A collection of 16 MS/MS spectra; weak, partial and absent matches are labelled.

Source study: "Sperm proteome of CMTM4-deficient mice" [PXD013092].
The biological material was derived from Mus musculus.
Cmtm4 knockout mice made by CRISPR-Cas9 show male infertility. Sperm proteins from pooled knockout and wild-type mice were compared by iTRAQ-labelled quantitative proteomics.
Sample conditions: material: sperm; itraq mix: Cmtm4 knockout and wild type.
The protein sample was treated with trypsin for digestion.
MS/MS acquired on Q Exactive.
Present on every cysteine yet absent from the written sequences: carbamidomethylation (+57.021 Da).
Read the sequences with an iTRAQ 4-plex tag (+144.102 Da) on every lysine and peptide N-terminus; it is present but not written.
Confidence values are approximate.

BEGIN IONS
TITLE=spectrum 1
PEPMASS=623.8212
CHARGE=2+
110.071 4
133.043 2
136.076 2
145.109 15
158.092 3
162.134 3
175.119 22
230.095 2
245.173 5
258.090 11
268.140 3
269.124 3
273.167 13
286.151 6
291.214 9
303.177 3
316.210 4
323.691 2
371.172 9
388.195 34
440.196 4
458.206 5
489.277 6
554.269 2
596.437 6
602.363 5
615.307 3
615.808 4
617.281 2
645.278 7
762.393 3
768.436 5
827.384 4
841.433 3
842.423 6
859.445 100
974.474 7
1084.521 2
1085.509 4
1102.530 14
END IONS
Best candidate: QDPCISVQR (secure, 99%)
Modifications: only the fixed ones | Calculated monoisotopic mass: 1245.6258 Da | Precursor mass error: +1.7 ppm | Cleavages seen: 7 of 8 | Protein's organism: Mus musculus | Residues the ladder does not order: S6-V7
Annotated peaks: 859.445 [y7]; 388.195 [b2]; 175.119 [y1]; 145.109 [tag ion]; 273.167 [b1]; 258.090 [int. PC]; 371.172 [b2-NH3]; 974.474 [y8]; 645.278 [b4]; 286.151 [y2-NH3]; 842.423 [y7-NH3]; 489.277 [y4]; 245.173 [a1]; 458.206 [int. PCIS]; 602.363 [y5]; 827.384 [b6-H2O]; 615.808 [prec-NH3^2+ isotope]; 762.393 [y6]; 615.307 [prec-NH3^2+]; 841.433 [y7-H2O]; 158.092 [y1-NH3]; 303.177 [y2]; 230.095 [int. PC-CO]; 133.043 [C(cam) immonium]; 617.281 [a4]

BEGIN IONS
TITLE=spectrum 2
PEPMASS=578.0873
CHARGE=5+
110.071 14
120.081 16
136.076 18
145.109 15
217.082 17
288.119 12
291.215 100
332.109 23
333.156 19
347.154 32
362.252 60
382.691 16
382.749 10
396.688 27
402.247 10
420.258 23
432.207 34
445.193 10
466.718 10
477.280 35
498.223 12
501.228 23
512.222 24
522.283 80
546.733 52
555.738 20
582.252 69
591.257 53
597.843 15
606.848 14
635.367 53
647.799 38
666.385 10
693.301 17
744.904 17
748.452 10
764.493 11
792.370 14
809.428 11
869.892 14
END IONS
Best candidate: NHCHVACSALITDDLTDAILCAK (secure, 99%)
Modifications: only the fixed ones | Calculated monoisotopic mass: 2885.4078 Da | Precursor mass error: -2.6 ppm | Cleavages seen: 13 of 22 | Protein's organism: Mus musculus | Residues the ladder does not order: N1-H4, I11-D14, L15-A18
Annotated peaks: 291.215 [y1]; 522.283 [y3]; 582.252 [b9-H2O^2+]; 362.252 [y2]; 591.257 [b9^2+]; 635.367 [y4]; 546.733 [b8-H2O^2+]; 647.799 [b10^2+]; 432.207 [b6^2+]; 347.154 [b4^2+]; 396.688 [b5^2+]; 512.222 [b7^2+]; 332.109 [int. TDD]; 555.738 [b8^2+]; 693.301 [b4]; 217.082 [int. TD]; 145.109 [tag ion]; 869.892 [b14^2+]; 110.071 [H immonium]; 792.370 [b5]; 288.119 [int. TDA]; 748.452 [y5]; 445.193 [int. ITDD]

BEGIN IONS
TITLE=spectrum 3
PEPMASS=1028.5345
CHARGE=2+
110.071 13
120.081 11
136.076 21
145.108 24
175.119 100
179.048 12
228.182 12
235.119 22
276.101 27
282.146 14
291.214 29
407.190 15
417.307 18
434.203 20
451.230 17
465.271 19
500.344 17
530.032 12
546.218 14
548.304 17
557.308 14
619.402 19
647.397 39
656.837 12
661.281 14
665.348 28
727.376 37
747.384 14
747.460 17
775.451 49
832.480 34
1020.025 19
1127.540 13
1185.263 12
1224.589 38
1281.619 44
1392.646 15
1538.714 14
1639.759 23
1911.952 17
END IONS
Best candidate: KTEQGPPSSEYIFER (secure, 99%)
Modifications: only the fixed ones | Calculated monoisotopic mass: 2055.0517 Da | Precursor mass error: +1.4 ppm | Cleavages seen: 10 of 14 | Protein's organism: Mus musculus | Residues the ladder does not order: P7-S8, S9-E10, Y11-I12, F13-E14
Annotated peaks: 175.119 [y1]; 775.451 [b4]; 1281.619 [y11]; 647.397 [b3]; 1224.589 [y10]; 727.376 [y5]; 832.480 [b5]; 665.348 [b10^2+]; 145.108 [tag ion]; 1639.759 [y14]; 136.076 [Y immonium]; 434.203 [y3-NH3]; 619.402 [a3]; 1020.025 [prec-NH3^2+]; 417.307 [b1]; 451.230 [y3]; 747.460 [a4]; 548.304 [b8-H2O^2+]; 500.344 [b2-H2O]; 1392.646 [y12-NH3]; 282.146 [int. PPS]; 1538.714 [y13]; 661.281 [int. PPSSEY]; 557.308 [b8^2+]; 1127.540 [y9]; 656.837 [b10-NH3^2+]; 120.081 [F immonium]

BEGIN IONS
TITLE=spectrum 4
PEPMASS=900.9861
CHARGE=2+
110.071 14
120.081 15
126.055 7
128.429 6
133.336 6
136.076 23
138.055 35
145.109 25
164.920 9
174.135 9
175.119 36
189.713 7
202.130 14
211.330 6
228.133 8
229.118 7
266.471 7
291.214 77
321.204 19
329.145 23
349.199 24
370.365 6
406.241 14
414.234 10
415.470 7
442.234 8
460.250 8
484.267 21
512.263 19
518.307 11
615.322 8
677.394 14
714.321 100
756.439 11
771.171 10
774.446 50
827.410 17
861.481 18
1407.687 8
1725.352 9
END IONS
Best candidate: GFYSDILSPGTLDK (secure, 99%)
Modifications: only the fixed ones | Calculated monoisotopic mass: 1799.9549 Da | Precursor mass error: +1.5 ppm | Cleavages seen: 10 of 13 | Protein's organism: Mus musculus | Residues the ladder does not order: S4-D5, G10-L12
Annotated peaks: 714.321 [b5]; 291.214 [y1]; 774.446 [y6]; 145.109 [tag ion]; 349.199 [b2]; 136.076 [Y immonium]; 484.267 [a3]; 321.204 [a2]; 512.263 [b3]; 861.481 [y7]; 827.410 [b6]; 120.081 [F immonium]; 677.394 [y5]; 202.130 [b1]; 406.241 [y2]; 756.439 [y6-H2O]; 174.135 [a1]; 229.118 [int. DI]

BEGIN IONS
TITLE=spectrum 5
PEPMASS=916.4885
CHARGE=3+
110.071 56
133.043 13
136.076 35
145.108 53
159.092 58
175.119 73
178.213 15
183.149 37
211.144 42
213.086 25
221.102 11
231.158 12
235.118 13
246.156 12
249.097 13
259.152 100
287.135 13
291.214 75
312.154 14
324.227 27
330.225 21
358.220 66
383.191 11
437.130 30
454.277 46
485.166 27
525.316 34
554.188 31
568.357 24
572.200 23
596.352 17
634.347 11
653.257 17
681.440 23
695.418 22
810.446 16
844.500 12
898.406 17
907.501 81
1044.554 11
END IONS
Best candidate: NVPILYTASQACLQHPDVAAYK (secure, 99%)
Modifications: only the fixed ones | Calculated monoisotopic mass: 2746.4356 Da | Precursor mass error: +2.9 ppm | Cleavages seen: 13 of 21 | Protein's organism: Mus musculus | Residues the ladder does not order: P3-I4, T7-Q14
Annotated peaks: 259.152 [b1]; 907.501 [y7]; 291.214 [y1]; 358.220 [b2]; 110.071 [H immonium]; 145.108 [tag ion]; 454.277 [y2]; 211.144 [int. PI]; 183.149 [int. PI-CO]; 136.076 [Y immonium]; 525.316 [y3]; 324.227 [int. PIL]; 213.086 [int. PD]; 568.357 [b4]; 681.440 [b5]; 695.418 [y5]; 330.225 [a2]; 596.352 [y4]; 810.446 [y6]; 312.154 [int. PDV]; 287.135 [int. ASQ]; 235.118 [int. HP]; 133.043 [C(cam) immonium]; 231.158 [a1]; 844.500 [b6]; 1044.554 [y8]; 634.347 [y10-H2O^2+]; 383.191 [int. PDVA]

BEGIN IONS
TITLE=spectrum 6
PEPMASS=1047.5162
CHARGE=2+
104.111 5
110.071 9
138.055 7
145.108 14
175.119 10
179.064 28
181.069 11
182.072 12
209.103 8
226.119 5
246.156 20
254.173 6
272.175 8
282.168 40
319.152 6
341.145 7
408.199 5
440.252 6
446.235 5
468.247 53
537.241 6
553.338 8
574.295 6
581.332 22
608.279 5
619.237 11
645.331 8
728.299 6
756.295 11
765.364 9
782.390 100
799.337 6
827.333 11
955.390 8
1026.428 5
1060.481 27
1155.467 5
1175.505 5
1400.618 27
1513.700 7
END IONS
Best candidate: HWILPQDYDHAQAEAR (secure, 99%)
Modifications: only the fixed ones | Calculated monoisotopic mass: 2093.0201 Da | Precursor mass error: -1.1 ppm | Cleavages seen: 12 of 15 | Protein's organism: Mus musculus | Residues the ladder does not order: P5-Q6, Y8-D9, A13-E14
Annotated peaks: 782.390 [y7]; 468.247 [b2]; 282.168 [b1]; 1400.618 [y12]; 1060.481 [y9]; 581.332 [b3]; 246.156 [y2]; 145.108 [tag ion]; 619.237 [int. PQDYD]; 756.295 [int. PQDYDH]; 175.119 [y1]; 765.364 [y7-NH3]; 110.071 [H immonium]; 553.338 [a3]; 209.103 [int. HA]; 645.331 [y6]; 341.145 [int. PQD]; 1513.700 [y13]; 254.173 [a1]; 574.295 [y5]; 440.252 [a2]; 1175.505 [y10]; 446.235 [y4]; 408.199 [int. HAQA]; 226.119 [int. PQ]

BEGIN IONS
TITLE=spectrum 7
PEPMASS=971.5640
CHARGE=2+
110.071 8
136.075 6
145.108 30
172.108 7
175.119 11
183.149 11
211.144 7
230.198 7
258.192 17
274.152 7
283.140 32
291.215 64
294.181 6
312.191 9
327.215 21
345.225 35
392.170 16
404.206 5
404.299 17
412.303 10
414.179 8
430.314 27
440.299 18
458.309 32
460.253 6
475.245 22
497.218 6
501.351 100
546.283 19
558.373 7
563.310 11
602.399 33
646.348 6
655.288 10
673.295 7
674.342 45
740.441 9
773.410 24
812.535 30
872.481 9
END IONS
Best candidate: ISLPGQMTGTPITPLK (secure, 99%)
Modifications: only the fixed ones | Calculated monoisotopic mass: 1941.1213 Da | Precursor mass error: -4.0 ppm | Cleavages seen: 9 of 15 | Protein's organism: Mus musculus | Residues the ladder does not order: P4-Q6, M7-T10, P11-I12
Annotated peaks: 501.351 [y3]; 291.215 [y1]; 345.225 [b2]; 602.399 [y4]; 458.309 [b3]; 283.140 [int. PGQ]; 812.535 [y6]; 145.108 [tag ion]; 430.314 [a3]; 327.215 [b2-H2O]; 440.299 [b3-H2O]; 404.299 [y2]; 258.192 [b1]; 183.149 [int. LP-CO]; 740.441 [b6]; 312.191 [int. TPI]; 414.179 [int. PGQM]; 230.198 [a1]; 211.144 [int. LP]; 294.181 [int. TPI-H2O]

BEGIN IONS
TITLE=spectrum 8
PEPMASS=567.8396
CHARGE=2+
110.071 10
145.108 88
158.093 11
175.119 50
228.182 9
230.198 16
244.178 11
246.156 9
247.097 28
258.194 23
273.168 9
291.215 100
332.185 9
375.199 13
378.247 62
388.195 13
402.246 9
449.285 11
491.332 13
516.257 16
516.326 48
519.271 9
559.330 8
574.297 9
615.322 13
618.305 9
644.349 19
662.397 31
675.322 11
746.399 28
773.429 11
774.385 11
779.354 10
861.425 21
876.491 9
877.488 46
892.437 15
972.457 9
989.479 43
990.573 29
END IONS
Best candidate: ISQGNISK (secure, 99%)
Modifications: only the fixed ones | Calculated monoisotopic mass: 1133.6648 Da | Precursor mass error: -0.1 ppm | Cleavages seen: 5 of 7 | Protein's organism: Mus musculus | Residues the ladder does not order: S2-Q3, G4-N5
Annotated peaks: 291.215 [y1]; 145.108 [tag ion]; 378.247 [y2]; 877.488 [y7]; 662.397 [y5]; 258.194 [b1]; 644.349 [b5]; 230.198 [a1]; 491.332 [y3]; 773.429 [y6-NH3]; 559.330 [prec-NH3^2+]

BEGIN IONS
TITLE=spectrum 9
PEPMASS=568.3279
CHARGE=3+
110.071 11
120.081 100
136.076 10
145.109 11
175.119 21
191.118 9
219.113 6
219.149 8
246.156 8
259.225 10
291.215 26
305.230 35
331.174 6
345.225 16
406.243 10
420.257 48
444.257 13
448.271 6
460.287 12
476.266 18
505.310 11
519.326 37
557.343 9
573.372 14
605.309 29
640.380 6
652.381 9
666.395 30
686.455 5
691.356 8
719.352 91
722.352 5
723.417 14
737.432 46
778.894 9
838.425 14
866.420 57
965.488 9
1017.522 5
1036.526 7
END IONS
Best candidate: ADLLTTEEILTLAR (probable, 90%)
Modifications: only the fixed ones | Calculated monoisotopic mass: 1701.9635 Da | Precursor mass error: -0.9 ppm | Cleavages seen: 8 of 13 | Protein's organism: Mus musculus | Residues the ladder does not order: A1-D2, T5-E8, T11-L12
Annotated peaks: 175.119 [y1]; 573.372 [y5]; 444.257 [b3]; 460.287 [y4]; 145.109 [tag ion]; 557.343 [b4]; 246.156 [y2]; 331.174 [b2]; 640.380 [b5-H2O]; 686.455 [y6]; 1017.522 [b8]

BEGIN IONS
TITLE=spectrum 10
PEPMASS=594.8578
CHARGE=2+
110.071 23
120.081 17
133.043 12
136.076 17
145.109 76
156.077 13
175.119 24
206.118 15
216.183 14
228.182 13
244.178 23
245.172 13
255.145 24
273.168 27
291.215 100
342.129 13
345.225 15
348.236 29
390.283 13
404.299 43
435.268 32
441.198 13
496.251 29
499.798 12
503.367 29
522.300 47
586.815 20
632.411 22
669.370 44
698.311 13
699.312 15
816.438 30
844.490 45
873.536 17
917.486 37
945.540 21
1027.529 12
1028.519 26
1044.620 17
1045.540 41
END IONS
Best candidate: VTPDEVIK (secure, 99%)
Modifications: only the fixed ones | Calculated monoisotopic mass: 1187.7005 Da | Precursor mass error: +0.4 ppm | Cleavages seen: 6 of 7 | Protein's organism: Mus musculus | Residues the ladder does not order: P3-D4
Annotated peaks: 291.215 [y1]; 145.109 [tag ion]; 844.490 [y6]; 404.299 [y2]; 503.367 [y3]; 244.178 [b1]; 632.411 [y4]; 945.540 [y7]; 345.225 [b2]; 216.183 [a1]; 342.129 [int. PDE]; 441.198 [int. PDEV]

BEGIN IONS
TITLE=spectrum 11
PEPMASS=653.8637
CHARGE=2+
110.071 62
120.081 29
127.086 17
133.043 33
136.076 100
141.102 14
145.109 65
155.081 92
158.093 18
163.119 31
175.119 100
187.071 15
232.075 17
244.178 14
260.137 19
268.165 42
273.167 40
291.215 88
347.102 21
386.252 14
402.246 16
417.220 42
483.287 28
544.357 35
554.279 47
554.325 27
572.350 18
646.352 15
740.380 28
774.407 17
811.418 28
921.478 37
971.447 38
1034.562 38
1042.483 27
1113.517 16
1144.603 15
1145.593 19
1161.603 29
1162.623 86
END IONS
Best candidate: QIFQQLTER (secure, 99%)
Modifications: only the fixed ones | Calculated monoisotopic mass: 1305.7163 Da | Precursor mass error: -2.6 ppm | Cleavages seen: 5 of 8 | Protein's organism: Mus musculus | Residues the ladder does not order: Q5-E8
Annotated peaks: 175.119 [y1]; 145.109 [tag ion]; 273.167 [b1]; 1034.562 [y8]; 921.478 [y7]; 120.081 [F immonium]; 158.093 [y1-NH3]; 774.407 [y6]; 646.352 [y5]; 386.252 [b2]

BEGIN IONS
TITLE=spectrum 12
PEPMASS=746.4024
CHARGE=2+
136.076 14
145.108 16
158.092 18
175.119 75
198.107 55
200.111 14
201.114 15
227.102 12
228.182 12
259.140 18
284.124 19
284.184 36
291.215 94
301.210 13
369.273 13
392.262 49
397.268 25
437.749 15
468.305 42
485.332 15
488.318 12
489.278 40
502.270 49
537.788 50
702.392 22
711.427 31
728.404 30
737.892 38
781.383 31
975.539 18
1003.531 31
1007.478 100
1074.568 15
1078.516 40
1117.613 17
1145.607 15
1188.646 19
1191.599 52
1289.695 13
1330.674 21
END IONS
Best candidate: RLAPEYEAAATR (secure, 99%)
Modifications: only the fixed ones | Calculated monoisotopic mass: 1490.7963 Da | Precursor mass error: -4.1 ppm | Cleavages seen: 9 of 11 | Protein's organism: Mus musculus | Residues the ladder does not order: P4-E5, A10-T11
Annotated peaks: 1007.478 [y9]; 175.119 [y1]; 1191.599 [y11]; 537.788 [b8^2+]; 502.270 [b7^2+]; 468.305 [b3-NH3]; 489.278 [y5]; 1078.516 [y10]; 737.892 [prec-NH3^2+]; 711.427 [b5]; 1003.531 [b7]; 781.383 [y7]; 397.268 [b2-NH3]; 259.140 [y2-NH3]; 975.539 [a7]; 158.092 [y1-NH3]; 1117.613 [a9]; 145.108 [tag ion]; 437.749 [b6^2+]; 485.332 [b3]; 1145.607 [b9]; 1074.568 [b8]; 136.076 [Y immonium]; 301.210 [b1]; 227.102 [int. PE]

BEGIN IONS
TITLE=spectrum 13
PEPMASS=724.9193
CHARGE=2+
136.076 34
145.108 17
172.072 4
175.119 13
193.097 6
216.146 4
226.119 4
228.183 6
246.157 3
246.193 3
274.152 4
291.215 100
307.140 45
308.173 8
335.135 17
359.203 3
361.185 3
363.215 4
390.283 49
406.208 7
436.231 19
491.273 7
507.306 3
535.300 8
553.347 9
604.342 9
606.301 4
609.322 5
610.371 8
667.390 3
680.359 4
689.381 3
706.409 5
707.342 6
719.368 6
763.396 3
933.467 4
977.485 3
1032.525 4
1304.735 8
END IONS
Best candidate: KVVDDTNITR (probable, 90%)
Modifications: only the fixed ones | Calculated monoisotopic mass: 1447.8238 Da | Precursor mass error: +0.2 ppm | Cleavages seen: 5 of 9 | Protein's organism: Mus musculus | Residues the ladder does not order: V3-D4, T6-T9
Annotated peaks: 145.108 [tag ion]; 175.119 [y1]; 604.342 [y5]; 719.368 [y6]; 1032.525 [y9]; 933.467 [y8]

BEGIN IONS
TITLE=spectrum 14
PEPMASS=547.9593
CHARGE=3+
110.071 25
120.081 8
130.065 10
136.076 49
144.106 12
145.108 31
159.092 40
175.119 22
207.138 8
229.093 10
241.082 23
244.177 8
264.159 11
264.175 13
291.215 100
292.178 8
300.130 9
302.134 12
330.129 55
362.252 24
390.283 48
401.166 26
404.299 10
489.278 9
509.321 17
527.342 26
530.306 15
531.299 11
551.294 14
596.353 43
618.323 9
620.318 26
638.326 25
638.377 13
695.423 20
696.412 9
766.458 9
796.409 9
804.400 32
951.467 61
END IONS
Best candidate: VSYGSWYQHVK (secure, 99%)
Modifications: only the fixed ones | Calculated monoisotopic mass: 1640.8555 Da | Precursor mass error: +0.4 ppm | Cleavages seen: 6 of 10 | Residues the ladder does not order: S2-G4, W6-Q8
Annotated peaks: 291.215 [y1]; 136.076 [Y immonium]; 390.283 [y2]; 159.092 [W immonium]; 145.108 [tag ion]; 527.342 [y3]; 620.318 [b5-H2O]; 110.071 [H immonium]; 638.326 [b5]; 551.294 [b4]; 638.377 [y4-NH3]; 264.175 [y3^2+]; 244.177 [b1]

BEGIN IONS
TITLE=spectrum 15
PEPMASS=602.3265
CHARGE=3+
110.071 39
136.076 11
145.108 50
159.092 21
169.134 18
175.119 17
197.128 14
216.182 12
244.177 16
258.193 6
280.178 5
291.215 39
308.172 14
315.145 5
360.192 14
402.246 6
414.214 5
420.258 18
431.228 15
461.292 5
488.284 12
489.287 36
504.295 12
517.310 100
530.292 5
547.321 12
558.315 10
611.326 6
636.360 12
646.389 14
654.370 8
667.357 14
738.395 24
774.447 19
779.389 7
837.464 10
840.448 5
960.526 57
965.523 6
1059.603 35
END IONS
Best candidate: YPVYAVQWHPEK (secure, 99%)
Modifications: only the fixed ones | Calculated monoisotopic mass: 1803.9552 Da | Precursor mass error: +1.4 ppm | Cleavages seen: 10 of 11 | Protein's organism: Mus musculus | Residues the ladder does not order: P2-V3
Annotated peaks: 517.310 [y3]; 145.108 [tag ion]; 110.071 [H immonium]; 291.215 [y1]; 738.395 [b5]; 159.092 [W immonium]; 169.134 [int. PV-CO]; 420.258 [y2]; 431.228 [int. PVYA]; 360.192 [int. PVY]; 308.172 [b1]; 667.357 [b4]; 197.128 [int. PV]; 504.295 [b3]; 636.360 [y4-H2O]; 136.076 [Y immonium]; 837.464 [b6]; 654.370 [y4]; 965.523 [b7]; 402.246 [y2-H2O]; 840.448 [y5]; 280.178 [a1]; 315.145 [int. QW]; 414.214 [int. VQW]

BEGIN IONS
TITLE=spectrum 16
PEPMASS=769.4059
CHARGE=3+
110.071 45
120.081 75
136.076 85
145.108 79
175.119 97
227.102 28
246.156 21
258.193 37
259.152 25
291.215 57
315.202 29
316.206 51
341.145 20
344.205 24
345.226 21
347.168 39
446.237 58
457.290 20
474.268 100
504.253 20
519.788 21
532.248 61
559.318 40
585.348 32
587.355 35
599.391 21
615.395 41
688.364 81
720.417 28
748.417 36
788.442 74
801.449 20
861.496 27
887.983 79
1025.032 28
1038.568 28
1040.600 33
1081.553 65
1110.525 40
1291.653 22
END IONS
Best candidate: NSGEPENTYILRPIFQQR (uncertain, 60%)
Annotated peaks: 175.119 [y1]; 136.076 [Y immonium]; 887.983 [y14^2+]; 145.108 [tag ion]; 120.081 [F immonium]; 788.442 [y6]; 532.248 [b4]; 1040.600 [y8-NH3]; 259.152 [b1]; 504.253 [a4]; 341.145 [int. PEN]